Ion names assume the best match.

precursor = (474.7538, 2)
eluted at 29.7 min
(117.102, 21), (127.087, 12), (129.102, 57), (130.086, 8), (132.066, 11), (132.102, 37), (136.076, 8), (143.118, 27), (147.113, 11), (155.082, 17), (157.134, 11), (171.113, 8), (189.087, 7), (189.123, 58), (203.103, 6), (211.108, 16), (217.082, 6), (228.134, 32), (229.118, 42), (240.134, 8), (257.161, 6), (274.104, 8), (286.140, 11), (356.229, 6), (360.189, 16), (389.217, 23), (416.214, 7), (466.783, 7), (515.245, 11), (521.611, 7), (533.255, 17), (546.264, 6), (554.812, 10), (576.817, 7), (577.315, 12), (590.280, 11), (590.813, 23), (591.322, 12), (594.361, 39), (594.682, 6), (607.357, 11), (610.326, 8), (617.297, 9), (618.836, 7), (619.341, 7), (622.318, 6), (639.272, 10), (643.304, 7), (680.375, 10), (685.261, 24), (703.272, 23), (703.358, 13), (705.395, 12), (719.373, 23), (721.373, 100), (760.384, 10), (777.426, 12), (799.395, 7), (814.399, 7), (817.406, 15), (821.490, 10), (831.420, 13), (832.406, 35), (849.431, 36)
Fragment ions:
  132.102 y(1)
  189.123 y(2)
  721.373 y(7)
  849.431 y(8)
  228.134 b(2)
  356.229 b(3)
  760.384 b(7)
  817.406 b(8)
  171.113 y(2)-H2O
  703.358 y(7)-H2O
  831.420 y(8)-H2O
  832.406 y(8)-NH3
  416.214 y(8)-H2O^2+
  211.108 b(2)-NH3
  799.395 b(8)-H2O
  274.104 int SEG
Possible sequences:
- VQKSTSEGL 99%
Modified residues: none
Elemental formula: C39H69N11O16
Calculated monoisotopic mass: 947.4924 Da
Precursor error: +0.7 ppm
Matched intensity: 38%
Bond coverage: 5 of 8
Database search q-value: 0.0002
From protein: Utrophin (UTRN, P46939)
Taxon: Homo sapiens
Neutral mass: 947.493 Da
Order taken from the database: S4-E7

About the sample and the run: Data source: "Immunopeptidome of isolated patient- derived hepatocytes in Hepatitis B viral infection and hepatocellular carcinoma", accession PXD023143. The sample under study is from Homo sapiens. The sample: extract: HLA-I bound peptides (immunoprecipitation). No protease was added before measurement. The spectra come from Orbitrap Fusion Lumos, and fragmentation was by HCD.